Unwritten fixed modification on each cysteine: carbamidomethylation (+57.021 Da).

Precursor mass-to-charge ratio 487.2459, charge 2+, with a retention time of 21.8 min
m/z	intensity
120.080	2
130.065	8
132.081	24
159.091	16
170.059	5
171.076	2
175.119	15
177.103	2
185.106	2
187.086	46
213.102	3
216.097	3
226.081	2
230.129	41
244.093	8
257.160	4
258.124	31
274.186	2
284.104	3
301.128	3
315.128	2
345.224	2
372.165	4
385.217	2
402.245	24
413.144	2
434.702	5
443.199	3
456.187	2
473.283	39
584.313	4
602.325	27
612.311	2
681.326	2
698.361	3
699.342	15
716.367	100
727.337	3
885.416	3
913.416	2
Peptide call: AWNEAGAVR (99%)
Mods: none
Monoisotopic mass: 972.4777 Da
Matched intensity: 75%
Bonds covered: 7 of 8
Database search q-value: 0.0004
Organism: Homo sapiens
Observed mass: 972.477 Da
Peak annotations: y1 at 175.119 | y2 at 274.186 | y3 at 345.224 | y4 at 402.245 | y5 at 473.283 | y6 at 602.325 | y7 at 716.367 | b2 at 258.124 | b3 at 372.165 | y2-NH3 at 257.160 | y4-NH3 at 385.217 | y6-H2O at 584.313 | y7-H2O at 698.361 | y7-NH3 at 699.342 | y8-NH3 at 885.416 | a2 at 230.129 | int. NE-CO at 216.097 | int. NE-H2O at 226.081 | int. NE at 244.093 | int. WN at 301.128 | int. NEA at 315.128 | imm(W) at 159.091

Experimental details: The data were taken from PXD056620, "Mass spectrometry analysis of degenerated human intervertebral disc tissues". The sample under study is from Homo sapiens. Degenerated human intervertebral disc tissues from patients undergoing surgery for low back pain were graded histologically as mild or severe degeneration. Label-free proteomics compared protein abundance between the two groups, with matched plasma also analysed. Sample conditions: material: intervertebral disc; clinical group: degenerative disc disease. The sample was digested using trypsin. The instrument in this experiment was Q Exactive HF; ions were fragmented by HCD.